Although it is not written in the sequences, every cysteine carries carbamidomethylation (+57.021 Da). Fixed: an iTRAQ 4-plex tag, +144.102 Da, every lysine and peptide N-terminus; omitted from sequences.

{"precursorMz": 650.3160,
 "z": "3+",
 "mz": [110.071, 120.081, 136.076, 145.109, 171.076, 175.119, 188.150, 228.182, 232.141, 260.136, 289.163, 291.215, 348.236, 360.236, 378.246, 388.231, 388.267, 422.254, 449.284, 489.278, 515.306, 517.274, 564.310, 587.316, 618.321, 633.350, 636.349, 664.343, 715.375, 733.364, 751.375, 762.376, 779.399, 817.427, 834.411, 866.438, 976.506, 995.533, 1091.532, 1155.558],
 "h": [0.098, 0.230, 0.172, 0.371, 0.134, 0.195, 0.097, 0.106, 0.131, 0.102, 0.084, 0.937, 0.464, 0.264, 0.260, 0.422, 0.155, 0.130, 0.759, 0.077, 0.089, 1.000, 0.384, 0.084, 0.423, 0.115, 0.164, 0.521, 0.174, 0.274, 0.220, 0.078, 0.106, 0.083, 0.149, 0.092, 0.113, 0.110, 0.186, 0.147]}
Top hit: SGVEFSTSGSSNTDTGK - very strong, 99%
Mods: only the fixed ones; Formula: C74[13C]6H129N21[15N]2O33; Error: -0.2 ppm; Explained intensity: 69%; Backbone bonds with an ion: 12 of 16; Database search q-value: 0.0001; Precursor neutral mass: 1947.926 Da; Peptide ends: one end was not made by the enzyme
Peak labels: y1 at 291.22, y2 at 348.24, y3 at 449.28, y4 at 564.31, y6 at 779.40, y7 at 866.44, b1 at 232.14, b2 at 289.16, b3 at 388.23, b4 at 517.27, b5 at 664.34, b6 at 751.38, y6-NH3 at 762.38, b6-H2O at 733.36, b7-H2O at 834.41, a3 at 360.24, a4 at 489.28, a5 at 636.35, immonium F at 120.08, tag ion at 145.11

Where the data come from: Sample: Mus musculus. The protease here was trypsin. Data acquired on Q Exactive.